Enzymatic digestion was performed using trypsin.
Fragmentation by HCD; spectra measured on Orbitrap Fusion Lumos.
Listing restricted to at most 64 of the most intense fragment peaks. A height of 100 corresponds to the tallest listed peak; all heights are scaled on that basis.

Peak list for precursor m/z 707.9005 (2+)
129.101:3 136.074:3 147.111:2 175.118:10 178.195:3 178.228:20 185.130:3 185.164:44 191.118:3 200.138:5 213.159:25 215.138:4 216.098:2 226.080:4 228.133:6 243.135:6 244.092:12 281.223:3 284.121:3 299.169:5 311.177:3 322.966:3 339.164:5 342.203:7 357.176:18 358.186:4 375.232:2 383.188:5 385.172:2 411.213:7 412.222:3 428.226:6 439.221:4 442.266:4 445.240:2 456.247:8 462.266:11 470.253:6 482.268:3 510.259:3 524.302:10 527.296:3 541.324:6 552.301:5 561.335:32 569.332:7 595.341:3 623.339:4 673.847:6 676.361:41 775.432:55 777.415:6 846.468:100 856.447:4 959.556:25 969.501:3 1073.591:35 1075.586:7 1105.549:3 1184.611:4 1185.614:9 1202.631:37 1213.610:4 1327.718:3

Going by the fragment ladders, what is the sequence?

Precursor m/z = 707.9005, charge = 2+, neutral mass = 1413.786 Da.

y ions read from the C-terminal end; the starting point is water plus a proton (19.018):
y1 175.118: +156.100 = R
y3 375.232: +200.114 = maybe L/I + S, or T + V; order not shown
y4 462.266: +87.034 = S
y5 561.335: +99.069 = V
y6 676.361: +115.026 = D
y7 775.432: +99.071 = V
y8 846.468: +71.036 = A
y9 959.556: +113.088 = L/I
y10 1073.591: +114.035 = N
y11 1202.631: +129.040 = E
Gap between the last y ion and the whole peptide (MH+): 212.16 = maybe L/I + V; order not shown

b series, read from the N-terminus, beginning at a proton (1.007):
b2 213.159: +212.152 = maybe L/I + V; order not shown
b3 342.203: +129.044 = E
b4 456.247: +114.044 = N
b5 569.332: +113.085 = L/I

Together the steps give (212.152 Da)ENLAVDVS(200.114 Da)R, with each open stretch written as its mass. L is written for L/I.

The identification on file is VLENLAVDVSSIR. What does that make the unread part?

212.152: VL, 212.152 by calculation
200.114: SI, 200.116 by calculation
Calculated mass 1413.783 Da; observed 1413.786 Da.

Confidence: very strong, 99%
Interpreted peaks: y1 (175.12) | int LA (185.13) | a2 (185.16) | int NL-CO (200.14) | b2 (213.16) | int LE-CO (215.14) | int EN-CO (216.10) | int EN-H2O (226.08) | int NL (228.13) | int LE (243.14) | int EN (244.09) | int NLA (299.17) | int LEN-H2O (339.16) | b3 (342.20) | int LEN (357.18) | y3 (375.23) | b4-NH3 (439.22) | y4-NH3 (445.24) | b4 (456.25) | y4 (462.27) | b5-NH3 (552.30) | y5 (561.34) | b5 (569.33) | b6-NH3 (623.34) | y6 (676.36) | y7 (775.43) | y8 (846.47) | y9 (959.56) | y10 (1073.59) | y11-H2O (1184.61) | y11-NH3 (1185.61) | y11 (1202.63)